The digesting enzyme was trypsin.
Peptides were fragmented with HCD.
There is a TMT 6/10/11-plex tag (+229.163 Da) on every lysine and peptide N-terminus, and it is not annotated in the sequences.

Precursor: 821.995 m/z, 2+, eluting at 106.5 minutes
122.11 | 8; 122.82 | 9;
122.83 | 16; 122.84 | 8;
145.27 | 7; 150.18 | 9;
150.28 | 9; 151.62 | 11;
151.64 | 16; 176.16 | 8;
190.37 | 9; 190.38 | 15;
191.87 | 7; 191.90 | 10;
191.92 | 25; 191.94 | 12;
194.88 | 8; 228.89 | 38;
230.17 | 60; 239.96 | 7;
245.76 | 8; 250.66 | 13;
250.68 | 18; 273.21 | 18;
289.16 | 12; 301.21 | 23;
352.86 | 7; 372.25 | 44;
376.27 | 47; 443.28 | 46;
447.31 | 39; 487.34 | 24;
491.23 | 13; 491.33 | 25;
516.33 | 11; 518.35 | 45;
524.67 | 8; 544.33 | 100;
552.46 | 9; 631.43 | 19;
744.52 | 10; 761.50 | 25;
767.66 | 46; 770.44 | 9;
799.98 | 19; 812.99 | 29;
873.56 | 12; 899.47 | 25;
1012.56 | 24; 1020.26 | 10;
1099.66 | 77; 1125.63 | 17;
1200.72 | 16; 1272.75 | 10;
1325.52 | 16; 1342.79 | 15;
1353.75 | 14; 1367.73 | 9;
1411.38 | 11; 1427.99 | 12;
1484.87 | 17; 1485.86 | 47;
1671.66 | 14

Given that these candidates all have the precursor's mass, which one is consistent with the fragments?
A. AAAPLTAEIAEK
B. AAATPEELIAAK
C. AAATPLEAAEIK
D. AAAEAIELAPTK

Final answer: B, AAATPEELIAAK. The b and y ion matches total 6 for A, 17 for B, 8 for C and 6 for D.

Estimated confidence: confident, 99%
Fragment assignments:
ion	m/z
tag ion	230.17
a1+	273.21
b1+	301.21
b2+	372.25
y1+	376.27
b3+	443.28
y2+	447.31
a4+	516.33
y3+	518.35
b4+	544.33
y4+	631.43
y5+	744.52
b6+	770.44
precursor-H2O++	812.99
y6+	873.56
b7+	899.47
b8+	1012.56
y8+	1099.66
b9+	1125.63
y9+	1200.72
y11+	1342.79